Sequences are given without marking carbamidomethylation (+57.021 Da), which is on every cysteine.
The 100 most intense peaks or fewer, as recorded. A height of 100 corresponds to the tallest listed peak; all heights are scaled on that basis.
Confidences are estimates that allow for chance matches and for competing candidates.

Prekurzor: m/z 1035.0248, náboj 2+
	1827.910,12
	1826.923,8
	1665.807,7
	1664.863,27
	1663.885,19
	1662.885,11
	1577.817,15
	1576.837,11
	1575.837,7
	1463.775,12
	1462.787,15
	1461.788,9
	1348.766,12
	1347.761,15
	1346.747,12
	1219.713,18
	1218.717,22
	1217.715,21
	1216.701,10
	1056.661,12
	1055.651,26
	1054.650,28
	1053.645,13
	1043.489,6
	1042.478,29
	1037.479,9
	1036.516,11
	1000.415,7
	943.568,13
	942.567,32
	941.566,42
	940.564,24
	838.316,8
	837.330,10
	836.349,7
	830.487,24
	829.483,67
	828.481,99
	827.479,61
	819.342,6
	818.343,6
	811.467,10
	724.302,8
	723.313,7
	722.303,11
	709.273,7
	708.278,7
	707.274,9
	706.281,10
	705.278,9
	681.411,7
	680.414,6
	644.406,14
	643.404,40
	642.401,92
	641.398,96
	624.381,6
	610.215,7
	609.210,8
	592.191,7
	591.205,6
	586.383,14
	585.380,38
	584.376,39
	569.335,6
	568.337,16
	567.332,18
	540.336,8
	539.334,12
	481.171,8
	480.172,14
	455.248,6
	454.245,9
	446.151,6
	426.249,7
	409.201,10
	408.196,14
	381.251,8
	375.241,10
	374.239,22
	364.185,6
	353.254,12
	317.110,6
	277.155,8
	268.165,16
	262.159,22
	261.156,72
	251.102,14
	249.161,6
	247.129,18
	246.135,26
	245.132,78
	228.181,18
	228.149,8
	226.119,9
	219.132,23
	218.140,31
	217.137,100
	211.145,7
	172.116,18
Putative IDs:
- MLYSNDEYLIWGPLINK (99%)
Formula: C97H145N21O27S
Explained intensity: 38%
Bonds covered: 11 of 16
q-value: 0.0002
Neutral mass: 2068.035 Da
Order not shown by the fragments: M1-L2, S4-D6, P13-L14, N16-K17
Annotation:
a2+ 217.137
y6+ 641.398
b2+ 245.132
y2+ 261.156
y7+ 827.479
y5+ 584.376
a2+ 13C 218.140
b2+ 13C 246.135
y8+ 940.564
y3+ 374.239
y2+ 13C 262.159
internal GPL 268.165
internal YSND 480.172
b3+ 408.196
y9+ 1053.645
b6-H2O+ 706.281
y3+ 13C 375.241
y10+ 1216.701
internal IWGP 454.245
b6-NH3+ 707.274
internal GPLI 381.251
b6+ 724.302
internal YSND 13C 481.171
b6-NH3+ 13C 708.278
internal SND 317.110
internal SNDE 446.151
internal LYS 364.185
internal IWGP 13C 455.248

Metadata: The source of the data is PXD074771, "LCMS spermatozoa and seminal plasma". The sample was sourced from Equus caballus. Digestion: trypsin. The peptide ions were fragmented by HCD; the mass spectrometer was Q Exactive HF.